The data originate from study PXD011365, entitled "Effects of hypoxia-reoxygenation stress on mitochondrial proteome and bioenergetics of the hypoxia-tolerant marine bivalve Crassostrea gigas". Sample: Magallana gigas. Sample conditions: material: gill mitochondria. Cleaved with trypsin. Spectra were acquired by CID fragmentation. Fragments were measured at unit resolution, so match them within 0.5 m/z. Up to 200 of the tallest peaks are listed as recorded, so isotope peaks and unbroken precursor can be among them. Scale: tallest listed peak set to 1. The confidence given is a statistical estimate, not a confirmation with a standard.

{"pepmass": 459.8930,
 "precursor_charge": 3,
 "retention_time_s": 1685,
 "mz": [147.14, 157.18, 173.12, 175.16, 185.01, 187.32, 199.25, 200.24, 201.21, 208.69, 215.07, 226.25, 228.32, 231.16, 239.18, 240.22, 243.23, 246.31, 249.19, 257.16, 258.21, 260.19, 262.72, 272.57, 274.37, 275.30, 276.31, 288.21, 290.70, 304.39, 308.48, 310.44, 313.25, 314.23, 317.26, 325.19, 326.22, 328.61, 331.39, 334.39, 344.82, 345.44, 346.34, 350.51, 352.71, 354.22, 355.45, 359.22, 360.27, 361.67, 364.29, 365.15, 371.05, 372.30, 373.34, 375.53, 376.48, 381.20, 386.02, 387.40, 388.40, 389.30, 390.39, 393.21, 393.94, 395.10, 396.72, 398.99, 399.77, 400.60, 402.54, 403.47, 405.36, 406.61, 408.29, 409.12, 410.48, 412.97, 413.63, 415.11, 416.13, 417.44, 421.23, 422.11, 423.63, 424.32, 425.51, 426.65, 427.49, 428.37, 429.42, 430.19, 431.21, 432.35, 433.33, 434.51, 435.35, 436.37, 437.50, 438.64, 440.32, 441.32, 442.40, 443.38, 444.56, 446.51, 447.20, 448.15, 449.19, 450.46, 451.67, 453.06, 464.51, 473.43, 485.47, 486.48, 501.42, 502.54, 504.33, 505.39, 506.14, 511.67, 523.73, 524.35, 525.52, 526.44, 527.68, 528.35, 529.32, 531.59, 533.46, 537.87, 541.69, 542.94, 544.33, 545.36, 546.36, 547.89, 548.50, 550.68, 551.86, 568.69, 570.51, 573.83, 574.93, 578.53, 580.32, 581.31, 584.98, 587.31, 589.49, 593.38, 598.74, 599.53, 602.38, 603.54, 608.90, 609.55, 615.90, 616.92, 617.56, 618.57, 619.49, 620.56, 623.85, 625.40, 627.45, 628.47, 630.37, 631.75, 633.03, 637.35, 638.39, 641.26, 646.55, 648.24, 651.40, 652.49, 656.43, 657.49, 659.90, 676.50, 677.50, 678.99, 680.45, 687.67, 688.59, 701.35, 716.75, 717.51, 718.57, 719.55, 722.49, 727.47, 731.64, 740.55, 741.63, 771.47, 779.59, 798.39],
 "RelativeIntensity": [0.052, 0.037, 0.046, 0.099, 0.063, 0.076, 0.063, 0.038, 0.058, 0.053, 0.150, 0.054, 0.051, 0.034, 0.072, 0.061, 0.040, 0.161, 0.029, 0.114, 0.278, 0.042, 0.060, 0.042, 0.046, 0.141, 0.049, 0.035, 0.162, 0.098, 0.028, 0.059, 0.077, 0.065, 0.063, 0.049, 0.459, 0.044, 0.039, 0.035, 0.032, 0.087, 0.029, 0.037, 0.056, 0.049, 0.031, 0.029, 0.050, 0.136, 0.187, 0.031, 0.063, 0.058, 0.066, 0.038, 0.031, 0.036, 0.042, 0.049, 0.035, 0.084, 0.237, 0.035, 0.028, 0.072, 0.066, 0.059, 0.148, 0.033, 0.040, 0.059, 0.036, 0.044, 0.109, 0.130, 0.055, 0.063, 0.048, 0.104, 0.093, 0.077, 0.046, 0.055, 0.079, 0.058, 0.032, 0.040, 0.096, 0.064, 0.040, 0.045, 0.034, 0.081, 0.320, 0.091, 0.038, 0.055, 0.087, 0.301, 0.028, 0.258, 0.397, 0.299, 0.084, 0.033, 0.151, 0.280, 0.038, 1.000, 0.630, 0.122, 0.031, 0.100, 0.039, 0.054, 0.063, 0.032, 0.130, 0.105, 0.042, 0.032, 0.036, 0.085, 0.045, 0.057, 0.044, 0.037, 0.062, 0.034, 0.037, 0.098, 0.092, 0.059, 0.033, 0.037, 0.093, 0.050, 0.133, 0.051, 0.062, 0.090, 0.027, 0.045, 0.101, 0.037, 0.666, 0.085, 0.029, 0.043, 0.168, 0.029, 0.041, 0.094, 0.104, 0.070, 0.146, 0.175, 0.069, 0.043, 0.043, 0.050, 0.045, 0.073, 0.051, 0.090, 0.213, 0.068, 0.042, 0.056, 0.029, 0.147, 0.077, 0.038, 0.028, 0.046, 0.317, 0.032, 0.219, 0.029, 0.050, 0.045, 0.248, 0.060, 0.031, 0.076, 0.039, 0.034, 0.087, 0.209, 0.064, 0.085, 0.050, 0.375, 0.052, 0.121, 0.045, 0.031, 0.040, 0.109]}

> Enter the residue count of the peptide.
It has 12 residues.

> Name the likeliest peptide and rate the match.
- KIEDLGAAM[Oxidation]EER: very high, 99%

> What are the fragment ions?
y1+ 175.16; y3+ 433.33; y4+ 580.32; y5+ 651.40; y5++ 326.22; y6++ 361.67; y7++ 390.39; y9++ 504.33; y11++ 625.40; b6+ 656.43; b7+ 727.47; b7++ 364.29; b8++ 399.77; b9++ 473.43; b10++ 537.87; b11++ 602.38; y3+ 13C 434.51; y4+ 13C 581.31; y5+ 13C 652.49; b6+ 13C 657.49

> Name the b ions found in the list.
b6, b7, b8, b9, b10 and b11.